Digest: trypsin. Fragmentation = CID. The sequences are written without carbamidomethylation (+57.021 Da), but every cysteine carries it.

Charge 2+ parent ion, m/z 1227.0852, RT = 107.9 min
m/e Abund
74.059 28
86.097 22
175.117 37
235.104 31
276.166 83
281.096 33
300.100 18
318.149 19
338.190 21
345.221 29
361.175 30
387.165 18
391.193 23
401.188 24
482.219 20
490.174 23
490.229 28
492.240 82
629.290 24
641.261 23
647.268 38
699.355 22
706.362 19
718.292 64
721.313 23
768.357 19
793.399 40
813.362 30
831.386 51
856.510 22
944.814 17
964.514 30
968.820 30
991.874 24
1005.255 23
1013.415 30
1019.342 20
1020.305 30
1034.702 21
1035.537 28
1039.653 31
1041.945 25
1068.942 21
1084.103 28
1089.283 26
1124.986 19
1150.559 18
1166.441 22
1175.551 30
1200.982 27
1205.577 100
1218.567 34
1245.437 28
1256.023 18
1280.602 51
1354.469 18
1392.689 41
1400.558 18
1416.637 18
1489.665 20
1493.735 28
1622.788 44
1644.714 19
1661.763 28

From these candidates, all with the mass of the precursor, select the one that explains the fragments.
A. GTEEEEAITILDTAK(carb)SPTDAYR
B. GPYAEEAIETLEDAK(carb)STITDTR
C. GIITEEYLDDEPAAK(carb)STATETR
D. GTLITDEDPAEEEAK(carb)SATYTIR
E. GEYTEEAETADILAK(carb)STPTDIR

B, that is, GPYAEEAIETLEDAK(carb)STITDTR. Matches among the b and y ions: 2 for A, 17 for B, 2 for C, 1 for D and 1 for E.

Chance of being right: 90%
Ion assignments: y2 276.166; y4 492.240; b7 718.292; b8 831.386; y14 1622.788; y12 1392.689; y7 793.399; b6 647.268; y1 175.117; p-NH3^2 1218.567; b8-H2O 813.362; y8 964.514; y13 1493.735; T immonium 74.059; y9 1035.537; y3 391.193; L/I immonium 86.097; b14 1489.665; y6 706.362; b3 318.149; y10 1150.559